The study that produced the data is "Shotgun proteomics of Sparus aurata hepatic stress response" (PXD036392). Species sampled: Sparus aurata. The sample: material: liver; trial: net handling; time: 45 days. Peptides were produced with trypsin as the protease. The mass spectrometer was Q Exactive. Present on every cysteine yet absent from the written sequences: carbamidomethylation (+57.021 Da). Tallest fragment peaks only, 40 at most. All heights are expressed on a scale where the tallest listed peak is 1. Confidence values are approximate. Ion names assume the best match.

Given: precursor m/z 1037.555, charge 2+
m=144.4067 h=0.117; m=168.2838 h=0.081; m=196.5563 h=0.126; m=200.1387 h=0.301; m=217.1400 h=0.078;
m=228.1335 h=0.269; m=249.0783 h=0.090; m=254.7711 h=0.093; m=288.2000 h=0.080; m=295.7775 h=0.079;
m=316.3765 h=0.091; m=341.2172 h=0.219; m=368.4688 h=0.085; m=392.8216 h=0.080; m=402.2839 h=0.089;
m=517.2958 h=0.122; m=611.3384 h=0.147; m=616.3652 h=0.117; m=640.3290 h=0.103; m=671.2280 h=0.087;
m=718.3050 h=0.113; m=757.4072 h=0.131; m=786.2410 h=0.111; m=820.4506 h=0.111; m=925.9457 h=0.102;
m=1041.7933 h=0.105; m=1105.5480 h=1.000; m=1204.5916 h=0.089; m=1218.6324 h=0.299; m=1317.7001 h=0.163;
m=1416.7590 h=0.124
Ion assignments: 517.2958 y_5, 616.3652 y_6, 1105.5480 y_10, 1218.6324 y_11, 1317.7001 y_12, 1416.7590 y_13, 228.1335 b_2, 341.2172 b_3, 757.4072 b_7, 640.3290 b_6-H2O, 200.1387 a_2, 718.3050 int. PNYDVE
Hits:
  NILTSEVVIPNYDVEAGLK - 0.90
Modifications: none
Calculated mass: 2073.0994 Da
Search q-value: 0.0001
Taxon: Sparus aurata
Precursor neutral mass: 2073.095 Da
Residues the ladder does not order: N1-I2, T4-E6, P10-D13, E15-K19